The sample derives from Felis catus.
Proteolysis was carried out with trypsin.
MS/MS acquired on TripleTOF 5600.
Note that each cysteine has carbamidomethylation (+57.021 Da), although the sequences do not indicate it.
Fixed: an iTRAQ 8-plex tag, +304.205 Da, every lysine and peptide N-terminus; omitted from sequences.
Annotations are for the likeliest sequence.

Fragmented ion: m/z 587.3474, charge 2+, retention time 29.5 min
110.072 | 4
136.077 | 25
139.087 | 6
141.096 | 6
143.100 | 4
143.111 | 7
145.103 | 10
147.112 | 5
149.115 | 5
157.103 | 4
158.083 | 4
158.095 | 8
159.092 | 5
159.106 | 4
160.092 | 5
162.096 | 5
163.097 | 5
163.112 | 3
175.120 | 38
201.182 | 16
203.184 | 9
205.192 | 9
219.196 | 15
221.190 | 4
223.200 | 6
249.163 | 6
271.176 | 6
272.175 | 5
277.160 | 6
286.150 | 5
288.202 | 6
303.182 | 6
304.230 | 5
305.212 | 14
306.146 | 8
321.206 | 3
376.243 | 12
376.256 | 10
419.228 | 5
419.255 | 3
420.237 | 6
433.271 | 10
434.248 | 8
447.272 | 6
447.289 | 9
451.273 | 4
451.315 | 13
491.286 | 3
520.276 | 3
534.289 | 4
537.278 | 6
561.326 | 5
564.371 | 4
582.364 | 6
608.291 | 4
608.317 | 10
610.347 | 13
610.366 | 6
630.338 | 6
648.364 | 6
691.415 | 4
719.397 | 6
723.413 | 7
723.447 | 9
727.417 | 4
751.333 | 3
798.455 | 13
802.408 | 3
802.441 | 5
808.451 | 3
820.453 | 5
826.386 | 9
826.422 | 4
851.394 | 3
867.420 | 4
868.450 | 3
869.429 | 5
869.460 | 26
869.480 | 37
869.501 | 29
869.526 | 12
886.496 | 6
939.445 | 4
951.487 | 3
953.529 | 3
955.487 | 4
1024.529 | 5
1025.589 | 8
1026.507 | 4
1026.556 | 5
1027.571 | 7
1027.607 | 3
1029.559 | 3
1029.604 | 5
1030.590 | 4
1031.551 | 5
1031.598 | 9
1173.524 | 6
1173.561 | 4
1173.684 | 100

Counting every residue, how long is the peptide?
7 residues.

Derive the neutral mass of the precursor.
It comes to 1172.680 Da, via (m/z − 1.00728) × 2.

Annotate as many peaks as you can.
y1 at 175.120, y2 at 288.202, y3 at 451.273, y5 at 727.417, y6 at 798.455, b1 at 376.256, b2 at 447.289, b3 at 610.347, b4 at 723.447, b5 at 886.496, y1-NH3 at 158.095, y2-NH3 at 271.176, y3-NH3 at 434.248, a3 at 582.364, immonium Y at 136.077, tag ion at 305.212

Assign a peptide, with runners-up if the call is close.
- AAYIYIR [99%]

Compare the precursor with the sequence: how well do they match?
Against the calculated m/z of 587.3503, the error is -4.9 ppm.

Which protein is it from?
NADH dehydrogenase [ubiquinone] flavoprotein 1, mitochondrial (NDUFV1, A0ABI7YUI9), residues 153 to 159.

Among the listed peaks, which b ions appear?
b1, b2, b3, b4 and b5.

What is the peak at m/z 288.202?
Peak m/z 288.202 -> y2: the last 2 residues (IR), charge 1+.